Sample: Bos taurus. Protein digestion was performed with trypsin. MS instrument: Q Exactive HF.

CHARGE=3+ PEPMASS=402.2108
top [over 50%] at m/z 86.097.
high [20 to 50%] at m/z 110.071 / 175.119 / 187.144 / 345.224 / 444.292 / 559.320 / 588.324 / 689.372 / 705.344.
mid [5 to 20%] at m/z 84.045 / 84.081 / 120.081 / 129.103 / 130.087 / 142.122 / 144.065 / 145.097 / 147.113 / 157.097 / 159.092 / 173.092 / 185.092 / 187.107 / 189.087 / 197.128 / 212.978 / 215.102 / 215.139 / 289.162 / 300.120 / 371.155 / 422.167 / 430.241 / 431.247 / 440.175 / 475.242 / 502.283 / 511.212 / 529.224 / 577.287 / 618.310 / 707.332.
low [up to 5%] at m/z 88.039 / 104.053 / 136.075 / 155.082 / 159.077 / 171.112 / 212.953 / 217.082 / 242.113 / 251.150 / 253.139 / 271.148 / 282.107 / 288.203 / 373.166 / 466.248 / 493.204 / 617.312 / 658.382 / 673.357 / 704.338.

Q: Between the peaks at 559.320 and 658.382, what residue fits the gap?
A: Difference 99.062, in line with valine (V) (residue mass 99.068).

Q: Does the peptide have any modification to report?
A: Modifications to report: none.

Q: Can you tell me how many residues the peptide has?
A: Number of residues: 12.

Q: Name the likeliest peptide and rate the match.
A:
1. DTTASAVDVGLR | firm

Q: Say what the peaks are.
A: 86.097: imm L/I, 88.039: a1, 175.119: y1, 189.087: a2, 217.082: b2, 288.203: y2, 300.120: b3-H2O, 345.224: y3, 371.155: b4-H2O, 444.292: y4, 529.224: b6-H2O, 559.320: y5, 658.382: y6